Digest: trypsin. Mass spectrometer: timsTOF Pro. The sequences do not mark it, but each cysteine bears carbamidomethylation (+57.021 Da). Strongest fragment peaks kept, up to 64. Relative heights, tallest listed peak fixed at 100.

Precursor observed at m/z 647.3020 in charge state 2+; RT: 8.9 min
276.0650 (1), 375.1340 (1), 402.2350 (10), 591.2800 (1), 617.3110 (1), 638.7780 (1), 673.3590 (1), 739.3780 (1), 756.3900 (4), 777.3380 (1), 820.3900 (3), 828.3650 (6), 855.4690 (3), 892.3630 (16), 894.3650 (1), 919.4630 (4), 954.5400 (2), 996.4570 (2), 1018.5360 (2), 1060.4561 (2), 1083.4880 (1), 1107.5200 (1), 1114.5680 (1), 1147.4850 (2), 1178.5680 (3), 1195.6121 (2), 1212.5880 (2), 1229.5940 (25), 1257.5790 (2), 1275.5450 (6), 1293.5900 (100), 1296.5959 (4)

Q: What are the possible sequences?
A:
  DCVVM(ox)RDPASK	secure, 99%

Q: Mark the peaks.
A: 276.07 (b2), 375.13 (b3), 402.24 (y4), 673.36 (y6), 777.34 (b6), 820.39 (y7), 828.37 (b7-CH4SO), 855.47 (y8-CH4SO), 892.36 (b7), 919.46 (y8), 954.54 (y9-CH4SO), 996.46 (b9-CH4SO), 1018.54 (y9), 1060.46 (b9), 1083.49 (b10-CH4SO), 1114.57 (y10-CH4SO), 1147.49 (b10), 1178.57 (y10), 1293.59 (precursor)

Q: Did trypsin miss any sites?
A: The count is 1, after R6.

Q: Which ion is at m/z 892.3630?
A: The peak at m/z 892.3630 is assigned to b7, which represents the first 7 residues (DCVVMRD), charge 1+.